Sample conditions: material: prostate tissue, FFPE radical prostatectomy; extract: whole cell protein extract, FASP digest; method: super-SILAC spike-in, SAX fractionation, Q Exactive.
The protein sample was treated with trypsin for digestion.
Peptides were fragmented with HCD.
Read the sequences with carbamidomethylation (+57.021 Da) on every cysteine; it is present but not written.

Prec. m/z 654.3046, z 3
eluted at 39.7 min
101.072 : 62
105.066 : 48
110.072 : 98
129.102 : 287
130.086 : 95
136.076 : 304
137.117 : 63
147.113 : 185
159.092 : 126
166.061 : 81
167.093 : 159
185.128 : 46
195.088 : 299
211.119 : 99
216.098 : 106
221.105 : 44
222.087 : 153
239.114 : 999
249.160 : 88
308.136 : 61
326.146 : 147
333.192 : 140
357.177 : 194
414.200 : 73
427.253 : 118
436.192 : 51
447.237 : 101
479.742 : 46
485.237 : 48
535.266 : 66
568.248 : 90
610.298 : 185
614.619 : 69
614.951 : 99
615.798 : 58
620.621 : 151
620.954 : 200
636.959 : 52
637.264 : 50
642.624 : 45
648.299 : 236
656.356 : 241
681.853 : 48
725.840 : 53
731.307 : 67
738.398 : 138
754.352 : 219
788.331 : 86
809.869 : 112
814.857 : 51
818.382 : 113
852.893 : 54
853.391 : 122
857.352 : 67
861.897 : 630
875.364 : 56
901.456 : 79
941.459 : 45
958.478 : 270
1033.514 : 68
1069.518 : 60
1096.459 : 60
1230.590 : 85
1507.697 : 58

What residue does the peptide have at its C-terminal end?
K = lysine.

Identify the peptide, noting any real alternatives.
THSQGGYGSQGYKYNWK
Confidence: 0.99

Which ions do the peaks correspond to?
101.072 -> immonium Q, 110.072 -> immonium H, 129.102 -> y1-H2O, 130.086 -> y1-NH3, 136.076 -> immonium Y, 147.113 -> y1, 159.092 -> immonium W, 211.119 -> a2, 216.098 -> internal-SQ, 221.105 -> b2-H2O, 239.114 -> b2, 308.136 -> b3-H2O, 326.146 -> b3, 333.192 -> y2, 436.192 -> b4-H2O, 447.237 -> y3, 479.742 -> y7^2, 568.248 -> b6, 610.298 -> y4, 615.798 -> y10^2, 620.621 -> y16^3, 620.954 -> y16^3 isotope, 648.299 -> prec-H2O^3, 725.840 -> y12^2, 731.307 -> b7, 738.398 -> y5, 754.352 -> y13^2, 788.331 -> b8, 809.869 -> y14-NH3^2, 814.857 -> b15^2, 818.382 -> y14^2, 852.893 -> y15-H2O^2, 853.391 -> y15-NH3^2, 857.352 -> b9-H2O, 861.897 -> y15^2, 875.364 -> b9, 901.456 -> y6, 941.459 -> y7-NH3, 958.478 -> y7, 1069.518 -> y8-NH3, 1230.590 -> y10, 1507.697 -> y13